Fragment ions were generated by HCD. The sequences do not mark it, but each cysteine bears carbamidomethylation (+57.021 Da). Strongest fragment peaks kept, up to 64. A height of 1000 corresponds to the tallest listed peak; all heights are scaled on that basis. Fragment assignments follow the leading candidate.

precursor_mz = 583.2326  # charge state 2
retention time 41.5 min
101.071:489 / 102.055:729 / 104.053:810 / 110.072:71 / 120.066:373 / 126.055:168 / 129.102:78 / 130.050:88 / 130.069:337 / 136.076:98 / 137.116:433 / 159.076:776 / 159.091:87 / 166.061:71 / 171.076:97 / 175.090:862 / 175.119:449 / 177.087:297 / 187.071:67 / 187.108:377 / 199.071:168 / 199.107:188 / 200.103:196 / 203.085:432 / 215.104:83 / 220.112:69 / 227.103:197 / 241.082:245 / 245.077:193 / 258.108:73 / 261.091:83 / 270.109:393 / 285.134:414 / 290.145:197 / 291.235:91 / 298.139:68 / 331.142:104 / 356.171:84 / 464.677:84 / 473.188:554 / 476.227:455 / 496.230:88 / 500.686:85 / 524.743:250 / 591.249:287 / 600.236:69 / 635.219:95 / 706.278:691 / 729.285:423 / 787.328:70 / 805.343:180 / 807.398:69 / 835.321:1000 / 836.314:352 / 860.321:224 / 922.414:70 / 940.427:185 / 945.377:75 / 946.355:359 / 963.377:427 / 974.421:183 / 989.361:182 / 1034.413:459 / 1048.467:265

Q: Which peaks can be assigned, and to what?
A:
mz,ion
101.071,imm(Q)
102.055,imm(E)
104.053,imm(M)
159.091,imm(W)
175.090,a2
175.119,y1
200.103,int. AQ
203.085,b2
245.077,int. ED
258.108,int. QE
290.145,y2
331.142,b3
473.188,y7-H2O++
476.227,y3
591.249,y4
706.278,y5
835.321,y6
945.377,y7-H2O
946.355,y7-NH3
963.377,y7
1034.413,y8

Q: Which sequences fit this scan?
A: MAQEDDWDR
Confidence in the match: 99%
Also possible: -

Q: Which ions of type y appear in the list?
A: y1, y2, y3, y4, y5, y6, y7 and y8.

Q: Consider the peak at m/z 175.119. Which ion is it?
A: At m/z 175.119: y1, corresponding to the last residue (R), charge 1+.